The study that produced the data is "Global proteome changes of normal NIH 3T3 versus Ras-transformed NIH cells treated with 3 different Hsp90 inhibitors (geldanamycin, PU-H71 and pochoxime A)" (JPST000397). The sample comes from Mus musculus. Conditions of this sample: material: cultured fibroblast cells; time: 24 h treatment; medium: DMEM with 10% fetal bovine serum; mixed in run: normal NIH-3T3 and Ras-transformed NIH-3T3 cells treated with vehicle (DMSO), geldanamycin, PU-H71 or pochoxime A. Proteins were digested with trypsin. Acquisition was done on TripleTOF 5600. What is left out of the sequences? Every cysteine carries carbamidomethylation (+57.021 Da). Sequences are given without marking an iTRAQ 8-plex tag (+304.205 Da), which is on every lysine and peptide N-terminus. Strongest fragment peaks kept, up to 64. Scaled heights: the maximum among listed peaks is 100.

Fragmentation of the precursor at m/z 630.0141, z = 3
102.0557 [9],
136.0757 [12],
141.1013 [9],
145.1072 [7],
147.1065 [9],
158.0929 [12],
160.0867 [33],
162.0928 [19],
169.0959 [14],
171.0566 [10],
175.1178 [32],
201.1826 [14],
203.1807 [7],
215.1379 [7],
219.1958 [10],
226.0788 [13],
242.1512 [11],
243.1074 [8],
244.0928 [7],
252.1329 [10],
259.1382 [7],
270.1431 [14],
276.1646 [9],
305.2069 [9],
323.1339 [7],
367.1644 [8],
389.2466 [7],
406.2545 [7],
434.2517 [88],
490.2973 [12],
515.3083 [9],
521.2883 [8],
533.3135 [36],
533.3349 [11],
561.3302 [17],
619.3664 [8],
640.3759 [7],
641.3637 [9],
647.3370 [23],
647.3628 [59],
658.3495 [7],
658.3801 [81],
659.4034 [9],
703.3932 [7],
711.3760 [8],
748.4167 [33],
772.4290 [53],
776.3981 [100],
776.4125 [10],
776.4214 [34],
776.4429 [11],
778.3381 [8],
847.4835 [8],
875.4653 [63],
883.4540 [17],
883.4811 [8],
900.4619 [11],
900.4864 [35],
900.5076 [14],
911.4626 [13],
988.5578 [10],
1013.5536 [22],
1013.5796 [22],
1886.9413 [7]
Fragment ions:
175.12 y1 +R
276.16 y2 +T
389.25 y3 +I
490.30 y4 +T
561.33 y5 +A
658.38 y6 +P
772.43 y7 +N
900.49 y8 +Q
1013.58 y9 +I
434.25 b1 +E
533.31 b2 +V
647.36 b3 +N
776.41 b4 +E
875.47 b5 +V
988.56 b6 +I
158.09 y1-NH3
259.14 y2-NH3
640.38 y6-H2O
641.36 y6-NH3
883.45 y8-NH3
515.31 b2-H2O
406.25 a1
619.37 a3
141.10 int. PA-CO
169.10 int. PA
215.14 int. TI
226.08 int. NE-H2O
243.11 int. QN
244.09 int. NE
252.13 int. PAT-H2O
270.14 int. PAT
102.06 immonium E
Best match: EVNEVIQNPATITR
Conf.: very high
Mods: only the fixed ones; Molecular formula: C74[13C]7H138N23[15N]O27; Error: -8.7 ppm; Intensity explained: 58%; Backbone bonds with an ion: 13 of 13; Protein's organism: Mus musculus; Neutral mass: 1887.020 Da; Residues whose order the peaks leave open: none